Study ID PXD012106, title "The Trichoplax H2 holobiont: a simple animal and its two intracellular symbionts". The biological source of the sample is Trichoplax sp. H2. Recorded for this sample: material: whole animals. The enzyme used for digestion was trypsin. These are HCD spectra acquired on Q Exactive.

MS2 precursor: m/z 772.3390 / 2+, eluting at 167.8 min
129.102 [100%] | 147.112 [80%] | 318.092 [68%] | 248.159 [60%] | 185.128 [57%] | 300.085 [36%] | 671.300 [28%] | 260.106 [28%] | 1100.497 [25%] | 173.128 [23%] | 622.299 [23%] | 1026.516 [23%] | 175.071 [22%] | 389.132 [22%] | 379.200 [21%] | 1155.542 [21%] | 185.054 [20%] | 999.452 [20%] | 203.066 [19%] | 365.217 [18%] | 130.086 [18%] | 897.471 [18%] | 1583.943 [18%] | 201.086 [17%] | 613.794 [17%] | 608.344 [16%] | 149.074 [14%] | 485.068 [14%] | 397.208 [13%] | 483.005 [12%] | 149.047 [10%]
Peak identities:
- y1 +K, 147.112
- y2 +T, 248.159
- y3 +M, 379.200
- y5 +GW, 622.299
- y7 +FK, 897.471
- y8 +E, 1026.516
- y9 +E, 1155.542
- y10++ +A, 613.794
- y11++ +D, 671.300
- b2 +DS, 203.066
- b3 +D, 318.092
- b4 +A, 389.132
- y1-H2O, 129.102
- y1-NH3, 130.086
- b2-H2O, 185.054
- b3-H2O, 300.085
- a2, 175.071
- int(AE), 201.086
Best hit: DSDAEEFKGWMTK
Estimated confidence: high, 99%
PTMs: none; Theoretical neutral mass: 1542.6661 Da; Precursor mass error: -1.7 ppm; Bond coverage: 9 of 12; Order not fixed by the main ion series: D1-S2, F7-K8, G9-W10